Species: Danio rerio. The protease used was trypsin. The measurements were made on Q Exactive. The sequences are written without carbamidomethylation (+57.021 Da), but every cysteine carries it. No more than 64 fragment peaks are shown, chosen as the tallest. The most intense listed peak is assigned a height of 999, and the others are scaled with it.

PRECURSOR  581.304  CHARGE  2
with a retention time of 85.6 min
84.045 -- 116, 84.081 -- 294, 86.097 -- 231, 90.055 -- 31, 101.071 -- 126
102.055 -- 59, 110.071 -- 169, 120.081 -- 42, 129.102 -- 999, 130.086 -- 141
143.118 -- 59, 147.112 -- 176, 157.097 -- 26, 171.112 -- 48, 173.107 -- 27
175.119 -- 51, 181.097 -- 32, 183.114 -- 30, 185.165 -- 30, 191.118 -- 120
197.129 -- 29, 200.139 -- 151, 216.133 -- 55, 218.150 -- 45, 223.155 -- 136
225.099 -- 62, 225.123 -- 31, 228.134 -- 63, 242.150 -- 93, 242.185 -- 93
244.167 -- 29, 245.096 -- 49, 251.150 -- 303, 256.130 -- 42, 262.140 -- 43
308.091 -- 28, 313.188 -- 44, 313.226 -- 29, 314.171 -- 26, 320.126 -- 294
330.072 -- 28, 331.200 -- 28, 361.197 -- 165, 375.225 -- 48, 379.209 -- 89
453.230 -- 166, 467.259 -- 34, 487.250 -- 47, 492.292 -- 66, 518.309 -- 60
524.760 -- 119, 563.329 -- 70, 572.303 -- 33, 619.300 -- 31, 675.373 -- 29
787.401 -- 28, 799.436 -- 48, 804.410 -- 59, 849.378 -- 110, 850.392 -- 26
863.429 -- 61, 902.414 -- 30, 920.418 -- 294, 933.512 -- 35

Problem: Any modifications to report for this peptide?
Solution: No.

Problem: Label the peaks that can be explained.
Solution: y1 +K 147.112, y2 +D 262.140, y3 +L 375.225, y5 +DE 619.300, y7 +TE 849.378, y8 +A 920.418, y9^2 +K 524.760, b2 +LK 242.185, b3 +A 313.226, y1-H2O 129.102, y1-NH3 130.086, y8-H2O 902.414, prec-H2O^2 572.303, E-H2O immonium 84.045, K-NH3 immonium 84.081, L/I immonium 86.097, E immonium 102.055

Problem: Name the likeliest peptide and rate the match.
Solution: LKATEDELDK
Match confidence: secure, 99%

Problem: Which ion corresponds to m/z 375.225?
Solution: The annotation at m/z 375.225 is y3, which stands for the last 3 residues (LDK), charge 1+.